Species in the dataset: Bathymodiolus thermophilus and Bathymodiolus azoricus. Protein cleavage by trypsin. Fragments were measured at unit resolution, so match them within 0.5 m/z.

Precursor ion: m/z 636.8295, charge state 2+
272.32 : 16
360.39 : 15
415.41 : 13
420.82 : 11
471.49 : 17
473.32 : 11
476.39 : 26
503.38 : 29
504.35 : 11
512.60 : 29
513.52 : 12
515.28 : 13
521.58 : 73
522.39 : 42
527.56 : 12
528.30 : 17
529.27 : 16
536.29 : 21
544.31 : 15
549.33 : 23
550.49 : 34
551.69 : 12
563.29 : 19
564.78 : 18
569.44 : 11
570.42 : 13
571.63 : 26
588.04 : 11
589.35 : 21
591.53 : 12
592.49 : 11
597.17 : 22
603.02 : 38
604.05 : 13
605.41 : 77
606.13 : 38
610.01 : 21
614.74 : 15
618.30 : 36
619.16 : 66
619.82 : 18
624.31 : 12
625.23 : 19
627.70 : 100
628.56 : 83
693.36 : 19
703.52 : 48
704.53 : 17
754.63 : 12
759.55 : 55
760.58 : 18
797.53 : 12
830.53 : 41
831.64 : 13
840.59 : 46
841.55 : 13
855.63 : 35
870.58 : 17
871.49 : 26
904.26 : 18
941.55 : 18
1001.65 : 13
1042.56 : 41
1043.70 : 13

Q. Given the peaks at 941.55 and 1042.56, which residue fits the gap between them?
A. Between the peaks lies a gap of 101.01, matching threonine (T), for which the residue mass is 101.05.

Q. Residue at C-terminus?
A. R, arginine.

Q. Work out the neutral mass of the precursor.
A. It is 1271.644 Da, since (m/z − 1.00728) × 2 gives that value.

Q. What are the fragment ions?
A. 272.32 [y2] | 476.39 [y4] | 589.35 [y5] | 703.52 [y6] | 840.59 [y7] | 420.82 [y7 2+] | 941.55 [y8] | 471.49 [y8 2+] | 1042.56 [y9] | 571.63 [y10 2+] | 570.42 [b5] | 797.53 [b7] | 1001.65 [b9] | 627.70 [precursor-H2O 2+] | 704.53 [y6 M+1] | 841.55 [y7 M+1] | 1043.70 [y9 M+1]

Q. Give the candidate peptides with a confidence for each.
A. MVTTHNLGFPR - 99%

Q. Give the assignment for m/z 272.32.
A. Peak m/z 272.32 -> y2: the last 2 residues (PR), charge 1+.

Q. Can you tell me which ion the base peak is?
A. The ion observed at m/z 627.70 is precursor-H2O 2+. It represents the whole peptide after loss of water.

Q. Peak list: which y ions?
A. y2, y4, y5, y6, y7, y8, y9 and y10.